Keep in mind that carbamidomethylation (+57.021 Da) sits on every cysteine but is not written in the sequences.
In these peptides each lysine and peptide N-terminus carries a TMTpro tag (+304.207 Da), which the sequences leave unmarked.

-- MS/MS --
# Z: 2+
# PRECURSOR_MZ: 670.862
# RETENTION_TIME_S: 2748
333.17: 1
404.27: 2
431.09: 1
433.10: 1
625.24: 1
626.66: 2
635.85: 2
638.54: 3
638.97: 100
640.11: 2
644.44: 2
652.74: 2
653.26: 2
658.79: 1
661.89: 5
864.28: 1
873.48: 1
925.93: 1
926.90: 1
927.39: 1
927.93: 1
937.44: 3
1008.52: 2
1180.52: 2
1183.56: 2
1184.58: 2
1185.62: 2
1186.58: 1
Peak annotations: 333.17: y3, 404.27: b1, 644.44: y6-H2O, 661.89: precursor-H2O(2+), 937.44: y9, 1008.52: b7
Peptide: VAM(+15.99)GSLESAR (90%)
PTMs: oxidation on M3
Calculated mass: 1339.7090 Da
Explained intensity: 11%
Observed mass: 1339.709 Da

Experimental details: Taxonomy: Streptomyces formicae. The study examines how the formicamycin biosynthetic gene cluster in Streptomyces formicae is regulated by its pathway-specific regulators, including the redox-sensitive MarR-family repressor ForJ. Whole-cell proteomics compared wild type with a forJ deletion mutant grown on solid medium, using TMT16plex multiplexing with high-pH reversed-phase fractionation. Sample details: material: whole-cell biomass; medium: SFM agar; time: 5 days growth. Proteins were digested with trypsin. Precursors were fragmented using CID; instrument: Orbitrap Eclipse. Fragments were measured at unit resolution, so match them within 0.5 m/z.